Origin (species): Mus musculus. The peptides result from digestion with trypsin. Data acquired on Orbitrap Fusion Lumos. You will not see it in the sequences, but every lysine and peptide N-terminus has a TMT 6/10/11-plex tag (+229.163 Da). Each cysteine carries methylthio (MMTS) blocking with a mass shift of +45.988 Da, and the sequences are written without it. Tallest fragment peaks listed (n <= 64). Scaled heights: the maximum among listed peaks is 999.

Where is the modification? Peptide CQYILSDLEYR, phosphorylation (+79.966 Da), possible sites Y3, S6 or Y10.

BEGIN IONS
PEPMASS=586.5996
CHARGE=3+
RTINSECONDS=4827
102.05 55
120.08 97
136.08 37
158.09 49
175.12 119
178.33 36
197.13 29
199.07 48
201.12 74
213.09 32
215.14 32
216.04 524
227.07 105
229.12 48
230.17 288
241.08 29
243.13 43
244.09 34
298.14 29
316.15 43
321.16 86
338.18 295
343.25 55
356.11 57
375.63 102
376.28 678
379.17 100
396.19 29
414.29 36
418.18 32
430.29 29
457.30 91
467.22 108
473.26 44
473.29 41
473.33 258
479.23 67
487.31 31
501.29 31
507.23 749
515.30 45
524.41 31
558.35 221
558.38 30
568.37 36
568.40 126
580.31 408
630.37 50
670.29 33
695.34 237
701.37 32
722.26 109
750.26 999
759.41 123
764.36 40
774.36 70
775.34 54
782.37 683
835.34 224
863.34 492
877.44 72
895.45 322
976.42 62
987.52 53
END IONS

It is Y3, and not S6, that fits b3 at 750.26, y6 at 782.37 and b4 at 863.34. Evidence: b3 at 750.26, y6 at 782.37 and b4 at 863.34. Fits Y3. Does not fit Y10. Position of the modification: Y3. Written out: CQY[Phospho]ILSDLEYR.

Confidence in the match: confident
Fragment assignments: 102.05 Imm-E, 136.08 Imm-Y, 158.09 y1-NH3, 175.12 y1, 201.12 internal LS, 215.14 internal LE-CO, 216.04 Imm-Y(ph), 229.12 internal DL, 230.17 tag ion, 243.13 internal LE, 298.14 internal LSD-H2O, 316.15 internal LSD, 321.16 y2-NH3, 338.18 y2, 379.17 b1, 467.22 y3, 479.23 a2, 507.23 b2, 580.31 y4, 695.34 y5, 722.26 a3, 750.26 b3, 764.36 y6-H2O, 782.37 y6, 835.34 a4, 863.34 b4, 877.44 y7-H2O, 895.45 y7, 976.42 b5